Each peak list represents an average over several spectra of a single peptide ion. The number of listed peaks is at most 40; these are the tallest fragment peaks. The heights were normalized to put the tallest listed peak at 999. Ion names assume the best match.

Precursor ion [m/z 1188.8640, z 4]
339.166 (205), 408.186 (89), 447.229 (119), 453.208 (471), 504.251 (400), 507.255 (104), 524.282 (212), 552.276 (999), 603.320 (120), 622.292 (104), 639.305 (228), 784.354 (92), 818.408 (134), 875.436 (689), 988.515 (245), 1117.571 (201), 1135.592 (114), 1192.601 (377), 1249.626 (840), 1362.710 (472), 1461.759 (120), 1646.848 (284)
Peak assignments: 447.229 = y5, 504.251 = y6 +G, 603.320 = y7 +V, 818.408 = y9 +NT, 875.436 = y10 +G, 988.515 = y11 +L, 1135.592 = y12 +F, 1192.601 = y13 +G, 1249.626 = y14 +G, 1362.710 = y15 +L, 1646.848 = y19, 339.166 = b3 +Q[-17.0265]VQ, 453.208 = b4 +N, 552.276 = b5 +V, 639.305 = b6 +S, 1117.571 = y12-H2O, 784.354 = b7-H2O, 524.282 = a5
Candidate: Q[-17.0265]VQNVSYGTIVNVRPVQIQGGDDSN[+0.9840]VIGAIGGAVLGGFLGNTVGGGTGR, tentative, 45%; else Q[-17.0265]VQNVSYGTIVN[+0.9840]VRPVQIQGGDDSNVIGAIGGAVLGGFLGNTVGGGTGR, tentative, 45%
Same sequence; the site is what is uncertain.
From protein: Outer membrane lipoprotein SlyB (slyB, P0A905) | Organism: Escherichia coli

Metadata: The sample was sourced from Escherichia coli. Fragmentation by HCD.